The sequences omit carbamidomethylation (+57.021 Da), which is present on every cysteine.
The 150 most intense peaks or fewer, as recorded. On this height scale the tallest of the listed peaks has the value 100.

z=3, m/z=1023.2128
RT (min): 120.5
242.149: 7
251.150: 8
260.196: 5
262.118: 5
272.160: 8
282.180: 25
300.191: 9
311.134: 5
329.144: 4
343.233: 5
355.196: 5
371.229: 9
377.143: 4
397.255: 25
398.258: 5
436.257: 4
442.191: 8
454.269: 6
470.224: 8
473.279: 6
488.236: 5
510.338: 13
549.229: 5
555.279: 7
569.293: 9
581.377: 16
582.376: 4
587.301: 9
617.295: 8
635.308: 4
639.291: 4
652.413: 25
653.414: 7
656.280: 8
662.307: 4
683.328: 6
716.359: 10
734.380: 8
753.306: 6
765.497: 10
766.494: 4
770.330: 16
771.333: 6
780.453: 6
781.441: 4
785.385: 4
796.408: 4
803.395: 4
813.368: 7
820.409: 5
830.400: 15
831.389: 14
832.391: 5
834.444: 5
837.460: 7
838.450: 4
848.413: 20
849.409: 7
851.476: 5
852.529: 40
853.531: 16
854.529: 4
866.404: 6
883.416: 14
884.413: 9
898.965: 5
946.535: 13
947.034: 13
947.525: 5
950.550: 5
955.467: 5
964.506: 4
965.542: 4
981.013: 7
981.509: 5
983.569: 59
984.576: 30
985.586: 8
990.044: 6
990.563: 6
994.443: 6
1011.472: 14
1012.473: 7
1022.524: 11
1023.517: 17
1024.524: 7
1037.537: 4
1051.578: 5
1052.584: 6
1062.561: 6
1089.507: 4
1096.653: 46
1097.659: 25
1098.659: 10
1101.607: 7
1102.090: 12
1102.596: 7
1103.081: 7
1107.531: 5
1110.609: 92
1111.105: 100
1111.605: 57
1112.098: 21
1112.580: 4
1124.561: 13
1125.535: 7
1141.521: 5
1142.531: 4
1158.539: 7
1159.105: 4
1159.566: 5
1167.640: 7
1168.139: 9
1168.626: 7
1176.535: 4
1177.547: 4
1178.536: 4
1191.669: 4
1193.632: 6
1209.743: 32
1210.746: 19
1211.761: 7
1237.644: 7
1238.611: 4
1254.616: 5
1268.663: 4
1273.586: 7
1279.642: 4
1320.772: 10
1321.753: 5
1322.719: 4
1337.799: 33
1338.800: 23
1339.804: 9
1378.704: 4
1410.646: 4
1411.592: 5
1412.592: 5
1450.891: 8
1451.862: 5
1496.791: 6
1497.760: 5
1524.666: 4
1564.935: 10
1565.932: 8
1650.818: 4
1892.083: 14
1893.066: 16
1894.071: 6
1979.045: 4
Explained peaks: 260.196 y2+, 397.255 y3+, 510.338 y4+, 581.377 y5+, 652.413 y6+, 765.497 y7+, 852.529 y8+, 983.569 y9+, 1096.653 y10+, 1209.743 y11+, 1337.799 y12+, 1450.891 y13+, 1564.935 y14+, 1892.083 y17+, 946.535 y17++, 990.044 y18++, 1110.609 y21++, 1167.640 y22++, 300.191 b3+, 371.229 b4+, 587.301 b6+, 734.380 b7+, 848.413 b8+, 1089.507 b11+, 1320.772 y12-NH3+, 1101.607 y21-H2O++, 1102.090 y21-NH3++, 1159.105 y22-NH3++, 282.180 b3-H2O+, 454.269 b5-H2O+, 569.293 b6-H2O+, 716.359 b7-H2O+, 830.400 b8-H2O+, 831.389 b8-NH3+, 1158.539 b12-H2O+, 343.233 a4+, 242.149 int(IQ), 251.150 int(LH), 262.118 int(FN), 272.160 int(SLA), 329.144 int(PGSS), 377.143 int(DFN), 442.191 int(PTEN), 555.279 int(PTENI), 398.258 y3+ isotope, 582.376 y5+ isotope, 653.414 y6+ isotope, 766.494 y7+ isotope, 832.391 b8-NH3+ isotope, 849.409 b8+ isotope, 853.531 y8+ isotope, 854.529 y8+ 2nd isotope, 947.034 y17++ isotope, 984.576 y9+ isotope, 985.586 y9+ 2nd isotope, 1097.659 y10+ isotope, 1098.659 y10+ 2nd isotope, 1102.596 y21-NH3++ isotope, 1111.105 y21++ isotope, 1111.605 y21++ 2nd isotope, 1112.098 y21++ 3rd isotope, 1168.139 y22++ isotope, 1210.746 y11+ isotope, 1338.800 y12+ isotope, 1339.804 y12+ 2nd isotope, 1565.932 y14+ isotope
Candidates: {"VSLATDFNPGSSPTENIQLIMSIAALHLK": 0.99}
Elemental formula: C136H223N35O43S; Mass error: +3.5 ppm; Bond coverage: 20 of 28; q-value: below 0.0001; Source protein: Imidazolonepropionase (hutI, A0ABN3ZFY3); Organism: Bacillus atrophaeus; Observed mass: 3066.617 Da; Stretches of unproven order: V1-L3, T5-D6, P9-S11, P13-E15, L28-K29

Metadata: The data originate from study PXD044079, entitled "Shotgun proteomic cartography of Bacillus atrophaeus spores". The sample under study is from Bacillus atrophaeus ATCC 9372. Recorded for this sample: strain: ATCC 9372; material: spores; extract: SDS-PAGE single band, trypsin digest. For digestion, trypsin was used. The mass spectrometer used for acquisition was Q Exactive HF.